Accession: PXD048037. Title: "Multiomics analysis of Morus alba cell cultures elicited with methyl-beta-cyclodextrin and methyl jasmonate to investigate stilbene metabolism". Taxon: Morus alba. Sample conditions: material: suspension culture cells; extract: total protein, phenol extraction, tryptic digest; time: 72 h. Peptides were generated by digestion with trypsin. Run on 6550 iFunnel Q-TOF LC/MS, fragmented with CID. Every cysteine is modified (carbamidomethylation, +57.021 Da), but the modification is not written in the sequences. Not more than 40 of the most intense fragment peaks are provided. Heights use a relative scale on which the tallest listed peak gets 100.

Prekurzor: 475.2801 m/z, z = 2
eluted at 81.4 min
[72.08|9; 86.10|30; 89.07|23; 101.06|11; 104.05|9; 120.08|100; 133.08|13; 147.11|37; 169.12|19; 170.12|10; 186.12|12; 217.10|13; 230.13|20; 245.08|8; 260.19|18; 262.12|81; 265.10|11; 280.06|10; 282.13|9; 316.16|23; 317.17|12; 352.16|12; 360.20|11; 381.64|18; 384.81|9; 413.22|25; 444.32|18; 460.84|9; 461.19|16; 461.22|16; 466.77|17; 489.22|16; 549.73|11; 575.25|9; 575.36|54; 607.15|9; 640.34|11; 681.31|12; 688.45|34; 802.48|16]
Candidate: FNLMAIIK
Est. probability: 0.99
Competing matches: none in contention
Modifications: none | Formula: C45H76N10O10S | Calculated monoisotopic mass: 948.5467 Da | Mass error: -1.1 ppm | Explained intensity: 54% | Source protein: Ubiquitin carboxyl-terminal hydrolase (L484_017005, W9SAC3) | Precursor neutral mass: 948.546 Da
Ions assigned: 86.10: imm. L/I; 104.05: imm. M; 120.08: imm. F; 147.11: y1+; 260.19: y2+; 262.12: b2+; 444.32: y4+; 466.77: parent-NH3++; 489.22: b4-NH3+; 575.36: y5+; 688.45: y6+; 802.48: y7+